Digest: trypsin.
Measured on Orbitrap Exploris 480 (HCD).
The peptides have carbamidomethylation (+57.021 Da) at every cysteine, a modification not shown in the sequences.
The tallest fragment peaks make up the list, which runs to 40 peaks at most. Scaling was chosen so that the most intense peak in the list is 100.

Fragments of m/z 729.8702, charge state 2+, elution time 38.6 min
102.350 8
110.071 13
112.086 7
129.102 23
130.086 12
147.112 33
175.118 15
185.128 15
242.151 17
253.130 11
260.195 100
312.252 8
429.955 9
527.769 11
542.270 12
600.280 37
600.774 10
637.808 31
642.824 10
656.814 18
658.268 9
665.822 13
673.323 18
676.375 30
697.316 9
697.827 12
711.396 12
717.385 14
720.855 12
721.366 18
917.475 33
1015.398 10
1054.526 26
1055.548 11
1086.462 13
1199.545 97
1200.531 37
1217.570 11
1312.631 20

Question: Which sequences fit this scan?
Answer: IAGYHAERGEDLK, probability 99%

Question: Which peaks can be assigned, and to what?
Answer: immonium H = 110.071, immonium R-NH3 = 112.086, y1-H2O+ = 129.102, y1-NH3+ = 130.086, y1+ = 147.112, b2+ = 185.128, b3+ = 242.151, y2+ = 260.195, y9++ = 527.769, b5+ = 542.270, b11++ = 600.280, y10-NH3++ = 600.774, y11++ = 637.808, b12++ = 656.814, y12++ = 673.323, y6+ = 717.385, prec-H2O++ = 720.855, prec-NH3++ = 721.366, y8+ = 917.475, y9+ = 1054.526, b11+ = 1199.545, y10+ = 1217.570, b12+ = 1312.631

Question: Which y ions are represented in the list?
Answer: y1, y2, y6, y8, y9, y10, y11 and y12.

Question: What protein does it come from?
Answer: Dihydroxyacetone kinase (dhaK1, Q1MF84, Rhizobium johnstonii), residues 160 to 172 (not unique: other genes encoding it, 8).

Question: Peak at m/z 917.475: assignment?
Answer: m/z 917.475 represents y8+, namely the last 8 residues (AERGEDLK), charge 1+.